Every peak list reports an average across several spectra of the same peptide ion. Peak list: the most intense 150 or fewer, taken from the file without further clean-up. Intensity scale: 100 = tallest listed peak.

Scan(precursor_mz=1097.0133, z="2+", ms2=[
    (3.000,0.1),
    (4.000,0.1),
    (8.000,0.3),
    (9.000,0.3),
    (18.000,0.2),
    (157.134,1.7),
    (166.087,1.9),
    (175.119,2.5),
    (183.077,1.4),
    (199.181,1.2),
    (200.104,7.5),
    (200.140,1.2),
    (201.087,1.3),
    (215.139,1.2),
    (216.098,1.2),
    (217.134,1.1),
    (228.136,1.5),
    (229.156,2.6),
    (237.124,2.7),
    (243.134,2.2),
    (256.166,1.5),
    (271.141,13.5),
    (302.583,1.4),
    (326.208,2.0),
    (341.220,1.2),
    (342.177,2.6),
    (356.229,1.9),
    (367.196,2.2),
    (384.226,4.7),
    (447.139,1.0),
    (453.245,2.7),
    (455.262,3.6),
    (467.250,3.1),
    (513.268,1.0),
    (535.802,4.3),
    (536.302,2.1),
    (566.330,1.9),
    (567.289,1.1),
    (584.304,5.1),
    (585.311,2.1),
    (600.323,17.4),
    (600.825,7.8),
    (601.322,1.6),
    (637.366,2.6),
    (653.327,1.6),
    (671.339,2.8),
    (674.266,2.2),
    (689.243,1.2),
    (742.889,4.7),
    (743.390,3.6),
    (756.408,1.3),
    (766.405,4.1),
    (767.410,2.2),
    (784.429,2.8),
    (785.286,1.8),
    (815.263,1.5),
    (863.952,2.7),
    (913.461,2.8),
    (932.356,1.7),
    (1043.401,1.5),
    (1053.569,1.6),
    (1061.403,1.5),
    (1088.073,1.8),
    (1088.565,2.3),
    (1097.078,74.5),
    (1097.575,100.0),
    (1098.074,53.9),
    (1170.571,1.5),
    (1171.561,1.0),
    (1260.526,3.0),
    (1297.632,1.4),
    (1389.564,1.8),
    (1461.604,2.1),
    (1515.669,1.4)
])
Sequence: AQALAESIEEQDDDTNLIAF
P(correct): 99%
Calculated monoisotopic mass: 2192.0121 Da | Intensity explained: 17% | Taxon: Escherichia coli | Order taken from the database: A1-Q2, E10-Q11, T15-I18
Ions assigned:
166.087 y1
237.124 y2
200.104 b2
271.141 b3
384.226 b4
455.262 b5
584.304 b6
671.339 b7
784.429 b8
913.461 b9
1170.571 b11
1515.669 b14
183.077 b2-NH3
367.196 b4-NH3
653.327 b7-H2O
766.405 b8-H2O
356.229 a4
256.166 internal ALA
341.220 internal NLI
447.139 internal DDDT
585.311 b6+i
767.410 b8-H2O+i
1171.561 b11+i

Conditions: Source organism: Escherichia coli. Fragmentation = HCD.